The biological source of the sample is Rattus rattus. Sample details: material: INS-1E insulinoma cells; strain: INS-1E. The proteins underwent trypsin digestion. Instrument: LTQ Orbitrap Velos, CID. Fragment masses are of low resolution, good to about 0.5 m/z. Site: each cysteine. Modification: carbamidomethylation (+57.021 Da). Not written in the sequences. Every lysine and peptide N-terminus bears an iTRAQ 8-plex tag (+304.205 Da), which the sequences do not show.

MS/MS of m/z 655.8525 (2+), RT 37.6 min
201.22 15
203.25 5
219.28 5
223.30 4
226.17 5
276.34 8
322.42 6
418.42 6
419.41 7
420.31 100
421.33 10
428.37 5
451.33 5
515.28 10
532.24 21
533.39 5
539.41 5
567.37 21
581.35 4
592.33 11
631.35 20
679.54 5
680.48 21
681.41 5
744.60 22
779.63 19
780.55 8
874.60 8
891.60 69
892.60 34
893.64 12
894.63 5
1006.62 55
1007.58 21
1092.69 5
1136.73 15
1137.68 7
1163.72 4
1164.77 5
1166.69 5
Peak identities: 418.42: y(3)+; 420.31: b(1)+; 421.33: b(1)+ isotope; 515.28: y(4)-NH3+; 532.24: y(4)+; 533.39: y(4)+ isotope; 539.41: a(2)+; 567.37: b(2)+; 631.35: y(5)+; 680.48: b(3)+; 681.41: b(3)+ isotope; 744.60: y(6)+; 779.63: b(4)+; 780.55: b(4)+ isotope; 874.60: y(7)-NH3+; 891.60: y(7)+; 892.60: y(7)+ isotope; 1136.73: b(7)+; 1137.68: b(7)+ isotope
Peptide matches:
#1 DFLVNQDR: 0.99
PTMs: only the fixed ones
Chemical formula: C50[13C]7H91N16[15N]O18
Monoisotopic mass: 1309.6933 Da
Precursor error: -2.2 ppm
Matched intensity: 67%
Measured neutral mass: 1309.690 Da
Stretches of unproven order: Q6-D7